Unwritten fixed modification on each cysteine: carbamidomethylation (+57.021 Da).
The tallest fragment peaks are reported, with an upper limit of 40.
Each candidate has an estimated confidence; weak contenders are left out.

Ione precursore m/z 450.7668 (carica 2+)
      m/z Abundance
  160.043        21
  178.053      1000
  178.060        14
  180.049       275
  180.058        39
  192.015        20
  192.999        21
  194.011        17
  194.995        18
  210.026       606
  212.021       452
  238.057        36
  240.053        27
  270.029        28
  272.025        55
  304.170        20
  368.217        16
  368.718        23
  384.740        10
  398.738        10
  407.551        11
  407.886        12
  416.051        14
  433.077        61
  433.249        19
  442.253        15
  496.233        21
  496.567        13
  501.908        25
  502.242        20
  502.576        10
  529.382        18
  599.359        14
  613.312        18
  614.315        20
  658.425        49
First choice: NQELRIK (confidence 0.90)
Modified residues: none
Elemental formula: C38H69N13O12
Calculated mass: 899.5189 Da
Intensity explained: 3%
Cleavages seen: 2 of 6
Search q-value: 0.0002
Measured neutral mass: 899.519 Da
Interpreted peaks: 658.43 [y5] | 529.38 [y4] | 442.25 [parent-NH3++] | 384.74 [y6-H2O++]

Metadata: The study's record names Homo sapiens and Mus musculus. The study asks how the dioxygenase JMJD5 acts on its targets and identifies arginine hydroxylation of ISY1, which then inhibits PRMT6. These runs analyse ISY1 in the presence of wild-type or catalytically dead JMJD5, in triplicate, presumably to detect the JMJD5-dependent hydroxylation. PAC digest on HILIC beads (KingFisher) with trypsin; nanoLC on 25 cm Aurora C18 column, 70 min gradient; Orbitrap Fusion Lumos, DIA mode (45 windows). Proteolysis: trypsin. Spectra from Orbitrap Fusion Lumos, fragmentation method HCD.